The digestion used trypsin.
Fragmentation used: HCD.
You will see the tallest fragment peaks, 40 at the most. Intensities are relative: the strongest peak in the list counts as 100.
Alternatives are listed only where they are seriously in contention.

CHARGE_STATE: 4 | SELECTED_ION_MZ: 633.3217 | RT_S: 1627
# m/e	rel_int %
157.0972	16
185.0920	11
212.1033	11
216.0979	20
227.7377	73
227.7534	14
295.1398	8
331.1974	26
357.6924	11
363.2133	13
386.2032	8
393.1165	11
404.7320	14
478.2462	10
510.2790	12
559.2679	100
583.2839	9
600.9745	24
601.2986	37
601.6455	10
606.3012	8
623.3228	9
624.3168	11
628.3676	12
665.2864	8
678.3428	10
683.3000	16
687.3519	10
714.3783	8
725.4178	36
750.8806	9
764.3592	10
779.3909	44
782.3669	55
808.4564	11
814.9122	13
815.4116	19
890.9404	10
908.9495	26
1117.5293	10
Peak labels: y3 (331.20), y15^2 (750.88), y16^2 (779.39), y17^2 (814.91), y19^2 (908.95), y19^3 (606.30), b2 (216.10), b6 (601.30), b7 (714.38), y3-H2O^2 (157.10), y14-NH3^2 (678.34), b6-H2O (583.28), internal-ASNL (386.20), y17^2 isotope (815.41)
Putative peptide: SQASNLISTAGQQGPHPQTGPAAPSK - 90%
Precursor error: +0.2 ppm
Share of listed intensity explained: 33%
Backbone bonds with an ion: 7 of 25
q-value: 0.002
Precursor neutral mass: 2529.258 Da